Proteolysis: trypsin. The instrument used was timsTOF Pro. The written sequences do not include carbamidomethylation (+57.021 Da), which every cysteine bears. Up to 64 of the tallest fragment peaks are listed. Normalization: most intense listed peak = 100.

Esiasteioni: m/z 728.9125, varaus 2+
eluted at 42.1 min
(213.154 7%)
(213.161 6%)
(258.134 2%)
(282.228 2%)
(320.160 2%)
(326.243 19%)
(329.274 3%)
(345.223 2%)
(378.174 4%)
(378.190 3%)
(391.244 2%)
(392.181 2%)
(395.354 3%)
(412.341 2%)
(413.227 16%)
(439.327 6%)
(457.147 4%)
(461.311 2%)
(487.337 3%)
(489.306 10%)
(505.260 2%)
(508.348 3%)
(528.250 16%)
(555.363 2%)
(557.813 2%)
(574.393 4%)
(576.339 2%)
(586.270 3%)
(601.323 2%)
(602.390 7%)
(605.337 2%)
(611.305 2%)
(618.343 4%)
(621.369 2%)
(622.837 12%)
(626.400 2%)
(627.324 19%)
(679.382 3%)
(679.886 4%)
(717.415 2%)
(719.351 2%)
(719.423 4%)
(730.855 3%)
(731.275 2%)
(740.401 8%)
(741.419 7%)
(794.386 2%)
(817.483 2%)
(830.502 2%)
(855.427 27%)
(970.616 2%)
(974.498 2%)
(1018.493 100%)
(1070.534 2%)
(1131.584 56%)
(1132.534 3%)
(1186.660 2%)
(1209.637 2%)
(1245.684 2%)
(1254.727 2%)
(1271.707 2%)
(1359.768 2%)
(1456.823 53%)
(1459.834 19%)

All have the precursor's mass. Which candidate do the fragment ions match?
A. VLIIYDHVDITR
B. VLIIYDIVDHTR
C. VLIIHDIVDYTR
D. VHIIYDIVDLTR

Choice B, VLIIYDIVDHTR.

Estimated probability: 0.99
Peak labels: 1018.493 y8, 1131.584 y9, 1456.823 p, 855.427 y7, 326.243 b3, 627.324 y5, 413.227 y3, 528.250 y4, 622.837 y10²⁺, 740.401 y6, 602.390 b5, 439.327 b4, 213.161 b2, 574.393 a5, 679.886 y11²⁺+i, 679.382 y11²⁺, 830.502 b7, 392.181 internal IYD, 717.415 b6